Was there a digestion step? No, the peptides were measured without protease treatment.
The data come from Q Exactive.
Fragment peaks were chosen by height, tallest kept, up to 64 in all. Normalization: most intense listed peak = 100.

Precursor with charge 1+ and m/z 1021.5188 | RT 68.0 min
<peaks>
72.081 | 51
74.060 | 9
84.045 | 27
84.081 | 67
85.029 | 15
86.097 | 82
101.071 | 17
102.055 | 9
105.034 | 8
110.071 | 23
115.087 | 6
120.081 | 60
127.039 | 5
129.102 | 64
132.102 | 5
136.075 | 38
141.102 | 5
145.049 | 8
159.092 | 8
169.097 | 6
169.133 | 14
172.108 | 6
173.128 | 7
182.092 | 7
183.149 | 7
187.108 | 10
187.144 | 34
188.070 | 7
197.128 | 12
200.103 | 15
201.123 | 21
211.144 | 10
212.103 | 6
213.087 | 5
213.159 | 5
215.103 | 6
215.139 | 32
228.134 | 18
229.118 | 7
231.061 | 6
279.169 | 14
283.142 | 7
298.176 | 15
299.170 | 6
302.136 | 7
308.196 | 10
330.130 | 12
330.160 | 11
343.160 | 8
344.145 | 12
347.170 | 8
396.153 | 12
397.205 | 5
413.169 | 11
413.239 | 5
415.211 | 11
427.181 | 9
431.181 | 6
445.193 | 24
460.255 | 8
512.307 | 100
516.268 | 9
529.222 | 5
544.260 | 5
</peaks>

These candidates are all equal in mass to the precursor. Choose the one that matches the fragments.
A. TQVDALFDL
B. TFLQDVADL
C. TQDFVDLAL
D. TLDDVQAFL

D
The matched b and y ions number 1 for A, 1 for B, 1 for C and 5 for D.

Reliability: 0.99
Interpreted peaks:
mz,ion
72.08,imm(V)
74.06,a1
84.05,imm(Q-NH3)
86.10,imm(L/I)
101.07,imm(Q)
120.08,imm(F)
132.10,y1
187.14,a2
215.14,b2
279.17,y2
299.17,internal VQA
330.13,internal DDV
343.16,internal DVQ
344.15,internal LDD
347.17,internal QAF
427.18,b4-H2O
445.19,b4
460.26,y4-H2O
516.27,a5
544.26,b5